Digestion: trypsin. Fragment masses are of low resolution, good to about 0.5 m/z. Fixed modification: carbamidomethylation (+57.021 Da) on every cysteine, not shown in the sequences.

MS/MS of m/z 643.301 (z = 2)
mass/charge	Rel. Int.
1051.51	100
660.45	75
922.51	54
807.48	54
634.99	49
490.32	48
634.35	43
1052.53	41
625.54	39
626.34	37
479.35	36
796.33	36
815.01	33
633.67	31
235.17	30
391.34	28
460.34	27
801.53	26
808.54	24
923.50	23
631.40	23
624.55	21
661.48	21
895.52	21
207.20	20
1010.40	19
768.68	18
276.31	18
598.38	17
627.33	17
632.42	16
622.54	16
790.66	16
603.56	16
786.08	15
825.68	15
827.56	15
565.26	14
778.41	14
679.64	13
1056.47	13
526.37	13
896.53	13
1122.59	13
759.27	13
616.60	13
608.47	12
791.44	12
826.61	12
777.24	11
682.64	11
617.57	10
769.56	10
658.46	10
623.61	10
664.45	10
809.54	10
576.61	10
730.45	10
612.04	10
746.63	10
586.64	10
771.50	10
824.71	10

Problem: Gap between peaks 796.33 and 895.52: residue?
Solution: Difference 99.19, in line with valine (V) (residue mass 99.07).

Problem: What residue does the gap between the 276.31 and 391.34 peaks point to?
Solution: The gap equals 115.03 and corresponds to aspartate (D), which has a residue mass of 115.03.

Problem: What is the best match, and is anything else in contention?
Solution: YAEDFGIVDEK (99%)

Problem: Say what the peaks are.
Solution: a2 at 207.20, b2 at 235.17, y2 at 276.31, y3 at 391.34, b4 at 479.35, y4 at 490.32, y9(2+) at 526.37, precursor-18(2+) at 634.35, y6 at 660.45, y6+i at 661.48, b7-18 at 778.41, b7 at 796.33, y7 at 807.48, y7+i at 808.54, b8 at 895.52, b8+i at 896.53, y8 at 922.51, y8+i at 923.50, b9 at 1010.40, y9 at 1051.51, y9+i at 1052.53, y10 at 1122.59

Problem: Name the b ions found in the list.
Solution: b2, b4, b7, b8 and b9.

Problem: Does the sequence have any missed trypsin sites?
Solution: No site was missed.

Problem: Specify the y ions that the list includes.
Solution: y2, y3, y4, y6, y7, y8, y9 and y10.

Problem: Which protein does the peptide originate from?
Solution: Dipeptidyl peptidase 1 (A0A8W8LRC7), residues 298 to 308; number of other genes with the same peptide: 8.